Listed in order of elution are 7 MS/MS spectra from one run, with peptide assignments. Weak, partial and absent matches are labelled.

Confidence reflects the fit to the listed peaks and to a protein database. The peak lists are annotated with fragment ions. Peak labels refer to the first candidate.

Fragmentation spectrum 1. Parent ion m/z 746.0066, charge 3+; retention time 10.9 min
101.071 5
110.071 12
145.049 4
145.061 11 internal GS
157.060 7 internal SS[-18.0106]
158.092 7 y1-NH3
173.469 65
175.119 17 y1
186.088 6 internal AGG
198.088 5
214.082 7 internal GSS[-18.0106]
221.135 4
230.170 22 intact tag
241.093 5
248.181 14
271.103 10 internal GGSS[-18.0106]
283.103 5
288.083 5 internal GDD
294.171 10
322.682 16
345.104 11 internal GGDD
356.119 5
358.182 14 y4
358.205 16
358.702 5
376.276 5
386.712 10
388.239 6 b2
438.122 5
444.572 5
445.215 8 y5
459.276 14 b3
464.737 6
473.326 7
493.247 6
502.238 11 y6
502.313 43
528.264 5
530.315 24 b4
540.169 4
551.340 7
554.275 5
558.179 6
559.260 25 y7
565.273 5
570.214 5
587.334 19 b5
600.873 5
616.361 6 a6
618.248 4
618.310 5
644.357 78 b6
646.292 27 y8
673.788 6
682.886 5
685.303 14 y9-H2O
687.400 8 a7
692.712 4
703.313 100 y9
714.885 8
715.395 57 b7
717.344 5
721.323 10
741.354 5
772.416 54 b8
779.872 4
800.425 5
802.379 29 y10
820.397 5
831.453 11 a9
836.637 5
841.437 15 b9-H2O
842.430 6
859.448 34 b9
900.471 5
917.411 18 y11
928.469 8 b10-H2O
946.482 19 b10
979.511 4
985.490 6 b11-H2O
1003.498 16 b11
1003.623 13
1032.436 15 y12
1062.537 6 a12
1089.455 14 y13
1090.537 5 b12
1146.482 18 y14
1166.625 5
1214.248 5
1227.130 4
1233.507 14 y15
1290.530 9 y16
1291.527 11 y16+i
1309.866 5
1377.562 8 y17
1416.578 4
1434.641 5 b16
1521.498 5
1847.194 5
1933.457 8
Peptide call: [+229.1629]-GTAAGGAGSSGSGGDDVGSGGSS[-18.0106]GGR
Confidence in the match: fair, 80%
Close rivals: [+229.1629]-GTAAGGAGSSGSGGDDVGSGGS[-18.0106]SGGR - speculative, 5%
Localization is not certain.

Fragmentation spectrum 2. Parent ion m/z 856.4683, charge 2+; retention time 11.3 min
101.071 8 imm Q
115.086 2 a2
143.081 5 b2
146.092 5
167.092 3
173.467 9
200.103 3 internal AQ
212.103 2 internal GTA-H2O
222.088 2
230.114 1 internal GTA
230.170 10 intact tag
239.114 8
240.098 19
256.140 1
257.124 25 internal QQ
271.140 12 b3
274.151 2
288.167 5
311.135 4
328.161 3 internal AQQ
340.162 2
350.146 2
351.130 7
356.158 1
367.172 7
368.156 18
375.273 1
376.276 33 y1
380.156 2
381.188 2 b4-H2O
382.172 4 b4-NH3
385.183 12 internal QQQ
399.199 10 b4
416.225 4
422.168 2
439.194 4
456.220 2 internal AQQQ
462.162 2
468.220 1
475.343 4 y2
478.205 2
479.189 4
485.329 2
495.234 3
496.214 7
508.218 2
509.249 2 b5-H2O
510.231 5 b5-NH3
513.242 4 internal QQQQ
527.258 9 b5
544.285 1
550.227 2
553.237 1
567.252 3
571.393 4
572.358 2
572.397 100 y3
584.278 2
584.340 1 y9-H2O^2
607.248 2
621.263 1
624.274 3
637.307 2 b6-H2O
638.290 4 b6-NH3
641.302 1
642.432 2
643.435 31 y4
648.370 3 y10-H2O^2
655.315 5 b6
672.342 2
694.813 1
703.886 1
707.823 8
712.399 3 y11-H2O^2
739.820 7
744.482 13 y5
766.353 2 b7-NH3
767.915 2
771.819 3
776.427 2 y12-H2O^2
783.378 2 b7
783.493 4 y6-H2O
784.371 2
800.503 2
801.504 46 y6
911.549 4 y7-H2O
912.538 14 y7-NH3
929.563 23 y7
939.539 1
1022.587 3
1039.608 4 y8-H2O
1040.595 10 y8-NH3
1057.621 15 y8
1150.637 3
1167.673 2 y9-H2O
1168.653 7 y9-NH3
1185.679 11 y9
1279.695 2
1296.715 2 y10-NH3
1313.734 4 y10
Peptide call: AAQQQQQQGTAPVK[+229.1629]
Confidence in the match: firm, 99%

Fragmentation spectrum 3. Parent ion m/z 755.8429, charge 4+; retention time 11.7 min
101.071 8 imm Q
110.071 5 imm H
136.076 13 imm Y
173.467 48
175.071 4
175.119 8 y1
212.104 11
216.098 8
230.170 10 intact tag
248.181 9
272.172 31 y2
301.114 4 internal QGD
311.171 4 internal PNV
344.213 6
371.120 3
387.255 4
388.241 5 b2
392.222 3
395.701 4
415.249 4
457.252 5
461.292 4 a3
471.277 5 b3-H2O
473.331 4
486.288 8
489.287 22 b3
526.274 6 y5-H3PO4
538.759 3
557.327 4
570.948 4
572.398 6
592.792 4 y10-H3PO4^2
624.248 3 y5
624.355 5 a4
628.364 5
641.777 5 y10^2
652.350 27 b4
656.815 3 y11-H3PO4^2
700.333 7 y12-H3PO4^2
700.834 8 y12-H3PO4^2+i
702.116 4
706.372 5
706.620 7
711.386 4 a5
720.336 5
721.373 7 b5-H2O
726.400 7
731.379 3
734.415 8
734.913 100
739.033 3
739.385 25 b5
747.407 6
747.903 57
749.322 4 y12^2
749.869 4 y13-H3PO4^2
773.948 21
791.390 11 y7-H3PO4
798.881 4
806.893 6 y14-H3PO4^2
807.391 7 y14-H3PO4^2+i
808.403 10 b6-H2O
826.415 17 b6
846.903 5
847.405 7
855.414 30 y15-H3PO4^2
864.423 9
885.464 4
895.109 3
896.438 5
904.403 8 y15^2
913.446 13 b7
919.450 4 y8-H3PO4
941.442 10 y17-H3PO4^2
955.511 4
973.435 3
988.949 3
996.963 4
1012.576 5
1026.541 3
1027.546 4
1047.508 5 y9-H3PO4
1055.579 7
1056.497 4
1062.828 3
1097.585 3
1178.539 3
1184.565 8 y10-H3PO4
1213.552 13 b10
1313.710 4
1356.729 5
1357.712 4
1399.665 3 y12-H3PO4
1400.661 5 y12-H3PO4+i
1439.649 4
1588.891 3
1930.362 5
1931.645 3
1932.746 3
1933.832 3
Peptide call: [+229.1629]-TGTYSSSQGDPNVSQHQQHQGQS[+79.9663]PR
Confidence in the match: good, 95%

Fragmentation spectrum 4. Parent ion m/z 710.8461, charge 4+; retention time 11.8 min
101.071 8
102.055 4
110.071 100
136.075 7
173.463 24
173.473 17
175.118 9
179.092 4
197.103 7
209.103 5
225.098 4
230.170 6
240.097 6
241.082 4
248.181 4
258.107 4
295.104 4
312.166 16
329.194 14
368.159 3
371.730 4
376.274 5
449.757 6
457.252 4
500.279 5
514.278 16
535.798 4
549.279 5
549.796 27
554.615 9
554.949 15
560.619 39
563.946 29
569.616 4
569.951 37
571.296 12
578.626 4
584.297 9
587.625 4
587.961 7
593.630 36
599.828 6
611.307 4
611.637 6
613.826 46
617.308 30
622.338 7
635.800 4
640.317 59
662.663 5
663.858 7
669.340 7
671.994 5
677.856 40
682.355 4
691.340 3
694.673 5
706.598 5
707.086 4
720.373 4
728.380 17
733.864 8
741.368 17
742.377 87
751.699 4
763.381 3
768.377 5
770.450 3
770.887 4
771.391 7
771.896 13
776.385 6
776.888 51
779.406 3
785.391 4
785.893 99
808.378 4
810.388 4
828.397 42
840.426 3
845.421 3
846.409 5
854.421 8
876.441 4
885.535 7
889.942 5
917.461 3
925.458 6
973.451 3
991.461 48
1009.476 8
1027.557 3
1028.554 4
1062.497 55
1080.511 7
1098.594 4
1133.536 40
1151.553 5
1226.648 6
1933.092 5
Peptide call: none found

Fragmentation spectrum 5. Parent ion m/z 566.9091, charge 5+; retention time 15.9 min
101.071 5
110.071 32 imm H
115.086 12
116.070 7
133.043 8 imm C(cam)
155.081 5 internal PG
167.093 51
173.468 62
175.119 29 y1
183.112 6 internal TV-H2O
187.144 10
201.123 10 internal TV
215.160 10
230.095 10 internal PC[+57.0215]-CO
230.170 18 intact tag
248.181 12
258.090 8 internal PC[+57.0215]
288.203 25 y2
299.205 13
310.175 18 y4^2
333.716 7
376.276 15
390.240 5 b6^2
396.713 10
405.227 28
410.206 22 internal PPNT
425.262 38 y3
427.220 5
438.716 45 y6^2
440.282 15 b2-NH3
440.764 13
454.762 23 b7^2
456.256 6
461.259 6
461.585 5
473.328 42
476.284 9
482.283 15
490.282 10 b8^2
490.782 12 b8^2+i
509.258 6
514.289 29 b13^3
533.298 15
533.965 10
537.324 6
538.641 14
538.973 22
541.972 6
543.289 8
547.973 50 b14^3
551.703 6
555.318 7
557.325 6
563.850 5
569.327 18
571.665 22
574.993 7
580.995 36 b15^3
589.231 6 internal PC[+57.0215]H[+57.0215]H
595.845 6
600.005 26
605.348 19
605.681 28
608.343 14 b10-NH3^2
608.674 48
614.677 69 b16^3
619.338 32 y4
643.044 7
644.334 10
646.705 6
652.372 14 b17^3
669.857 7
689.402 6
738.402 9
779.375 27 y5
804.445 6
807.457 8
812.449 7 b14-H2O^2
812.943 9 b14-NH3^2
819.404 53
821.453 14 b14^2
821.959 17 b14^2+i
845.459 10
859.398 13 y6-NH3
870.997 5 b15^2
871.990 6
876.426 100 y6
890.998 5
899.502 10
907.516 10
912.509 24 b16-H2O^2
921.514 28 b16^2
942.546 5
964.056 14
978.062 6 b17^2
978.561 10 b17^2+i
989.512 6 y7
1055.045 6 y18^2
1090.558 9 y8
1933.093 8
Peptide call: [+229.1629]-RAPAPGEAPRPPNTVTIPC[+57.0215]H[+57.0215]HIR
Confidence in the match: tentative, 45%
Close rivals: [+229.1629]-RAPAPGEAPRPPNTVTIPC[+57.0215]HH[+57.0215]IR - speculative, 30%
Localization is not certain.

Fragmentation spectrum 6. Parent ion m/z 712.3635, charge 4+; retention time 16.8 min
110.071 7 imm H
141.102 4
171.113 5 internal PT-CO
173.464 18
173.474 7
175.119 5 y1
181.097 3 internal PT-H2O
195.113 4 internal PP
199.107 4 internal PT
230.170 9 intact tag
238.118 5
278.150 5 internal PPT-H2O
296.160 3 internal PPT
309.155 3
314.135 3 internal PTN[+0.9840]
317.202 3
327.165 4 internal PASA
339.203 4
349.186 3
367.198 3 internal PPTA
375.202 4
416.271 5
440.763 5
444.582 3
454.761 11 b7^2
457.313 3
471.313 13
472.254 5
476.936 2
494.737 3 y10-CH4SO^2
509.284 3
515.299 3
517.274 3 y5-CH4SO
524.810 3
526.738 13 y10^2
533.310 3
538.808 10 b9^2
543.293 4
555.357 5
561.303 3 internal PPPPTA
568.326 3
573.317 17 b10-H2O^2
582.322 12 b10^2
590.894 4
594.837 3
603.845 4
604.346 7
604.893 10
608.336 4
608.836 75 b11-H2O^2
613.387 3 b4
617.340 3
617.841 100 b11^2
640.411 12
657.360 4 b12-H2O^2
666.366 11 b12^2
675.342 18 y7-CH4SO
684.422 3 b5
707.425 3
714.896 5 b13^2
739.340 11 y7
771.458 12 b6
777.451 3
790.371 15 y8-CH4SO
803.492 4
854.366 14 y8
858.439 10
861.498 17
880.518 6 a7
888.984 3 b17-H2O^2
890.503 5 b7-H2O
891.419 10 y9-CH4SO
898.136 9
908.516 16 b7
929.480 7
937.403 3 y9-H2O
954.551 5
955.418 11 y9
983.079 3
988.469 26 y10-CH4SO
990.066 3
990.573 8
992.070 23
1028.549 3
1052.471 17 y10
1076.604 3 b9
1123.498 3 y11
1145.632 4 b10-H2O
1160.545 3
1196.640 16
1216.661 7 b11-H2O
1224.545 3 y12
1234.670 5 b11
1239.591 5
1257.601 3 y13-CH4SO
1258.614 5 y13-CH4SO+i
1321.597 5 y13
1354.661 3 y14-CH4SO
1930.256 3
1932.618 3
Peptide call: [+229.1629]-ALAQASHPASAPPPPTAPTN[+0.9840]GTTSAM[+15.9949]R
Confidence in the match: firm, 98%

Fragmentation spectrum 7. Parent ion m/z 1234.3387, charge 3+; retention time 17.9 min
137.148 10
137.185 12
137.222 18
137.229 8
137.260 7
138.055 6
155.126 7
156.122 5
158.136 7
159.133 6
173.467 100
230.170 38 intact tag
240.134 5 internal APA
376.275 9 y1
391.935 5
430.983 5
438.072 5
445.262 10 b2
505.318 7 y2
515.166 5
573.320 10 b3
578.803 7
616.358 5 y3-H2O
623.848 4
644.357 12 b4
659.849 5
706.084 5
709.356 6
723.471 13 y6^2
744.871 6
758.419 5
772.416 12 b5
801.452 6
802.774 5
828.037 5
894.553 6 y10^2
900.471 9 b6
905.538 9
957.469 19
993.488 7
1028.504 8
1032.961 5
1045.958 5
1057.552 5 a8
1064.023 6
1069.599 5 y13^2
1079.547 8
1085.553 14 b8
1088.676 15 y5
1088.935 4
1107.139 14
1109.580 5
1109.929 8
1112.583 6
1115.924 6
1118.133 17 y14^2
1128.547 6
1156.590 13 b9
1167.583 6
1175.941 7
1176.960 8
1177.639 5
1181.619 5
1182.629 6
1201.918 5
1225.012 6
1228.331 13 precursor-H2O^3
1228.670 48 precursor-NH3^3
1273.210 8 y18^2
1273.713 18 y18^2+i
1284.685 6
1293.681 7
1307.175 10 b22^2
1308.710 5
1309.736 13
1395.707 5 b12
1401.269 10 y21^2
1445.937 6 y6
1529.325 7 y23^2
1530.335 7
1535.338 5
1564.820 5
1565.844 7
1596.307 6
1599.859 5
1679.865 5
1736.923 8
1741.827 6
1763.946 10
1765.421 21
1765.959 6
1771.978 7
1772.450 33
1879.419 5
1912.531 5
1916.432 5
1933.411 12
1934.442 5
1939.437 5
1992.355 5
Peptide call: [+229.1629]-SQQAQQGQAPAAAPQAEAAAEK[+229.1629]PK[+229.1629]EEK[+229.1629] with a sodium ion in place of a proton (+21.982 Da) (unlocalised)
Confidence in the match: good, 90%

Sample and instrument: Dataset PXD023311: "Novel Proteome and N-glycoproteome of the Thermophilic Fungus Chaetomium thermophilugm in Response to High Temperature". Source organism: Thermochaetoides thermophila. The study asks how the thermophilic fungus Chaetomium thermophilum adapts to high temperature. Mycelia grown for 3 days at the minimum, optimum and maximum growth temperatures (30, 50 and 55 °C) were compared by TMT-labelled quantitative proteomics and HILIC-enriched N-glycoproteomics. Sample conditions: strain: CGMCC 3.17990; material: mycelium; medium: CCM medium; time: 3 days growth; temperature: 30, 50 and 55 °C mixed in one TMT set; fraction: 4. Peptides were generated by digestion with trypsin. For these measurements the instrument was Q Exactive Plus and fragmentation was done by HCD.